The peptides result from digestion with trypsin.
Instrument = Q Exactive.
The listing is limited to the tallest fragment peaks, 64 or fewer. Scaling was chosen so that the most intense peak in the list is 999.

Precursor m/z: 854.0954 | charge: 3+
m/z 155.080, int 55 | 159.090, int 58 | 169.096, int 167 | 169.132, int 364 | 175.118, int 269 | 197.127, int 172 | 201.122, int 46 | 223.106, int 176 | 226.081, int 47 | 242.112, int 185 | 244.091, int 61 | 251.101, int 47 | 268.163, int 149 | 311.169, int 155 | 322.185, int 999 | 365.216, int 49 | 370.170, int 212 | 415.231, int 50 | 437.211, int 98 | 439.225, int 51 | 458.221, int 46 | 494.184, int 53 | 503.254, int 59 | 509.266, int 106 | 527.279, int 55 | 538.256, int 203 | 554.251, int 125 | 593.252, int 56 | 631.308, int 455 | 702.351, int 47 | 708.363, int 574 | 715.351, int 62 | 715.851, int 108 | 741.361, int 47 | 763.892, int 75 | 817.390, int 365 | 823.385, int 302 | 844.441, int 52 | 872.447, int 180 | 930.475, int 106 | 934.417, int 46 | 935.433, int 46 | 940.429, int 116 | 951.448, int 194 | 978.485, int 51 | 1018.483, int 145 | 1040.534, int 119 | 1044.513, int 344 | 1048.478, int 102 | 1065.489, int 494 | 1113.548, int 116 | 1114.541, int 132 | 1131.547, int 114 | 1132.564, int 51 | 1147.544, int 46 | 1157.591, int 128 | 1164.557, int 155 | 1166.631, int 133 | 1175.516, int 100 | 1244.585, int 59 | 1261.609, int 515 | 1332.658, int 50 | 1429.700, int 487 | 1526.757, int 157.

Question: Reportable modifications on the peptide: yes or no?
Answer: Nope.

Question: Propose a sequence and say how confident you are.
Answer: GTTPGIFSAEGLPAPVNQDGITDFR
Probability correct: 99%
Other candidates: none close

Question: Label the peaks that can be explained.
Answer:
y2 322.185
y6 708.363
y11 1261.609
y9 1065.489
y13 1429.700
y11++ 631.308
internal PV-CO 169.132
y7 823.385
y1 175.118
y4 538.256
y8 951.448
b3-H2O 242.112
internal PV 197.127
internal PA 169.096
internal PVN 311.169
y10 1164.557
internal PGI 268.163
b11 1018.483
internal PVNQD 554.251
b12-H2O 1113.548
y13++ isotope 715.851
b6-H2O 509.266
y3 437.211
y13++ 715.351
internal QD 244.091
y11-NH3 1244.585
internal PG 155.080
b6 527.279
internal PVNQ 439.225
internal PGIF 415.231
internal PAPV 365.216
y8-NH3 934.417

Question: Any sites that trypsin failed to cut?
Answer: No missed cleavages.

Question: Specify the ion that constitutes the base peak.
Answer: Peak at m/z 322.185, assigned y2: the last 2 residues (FR), charge 1+.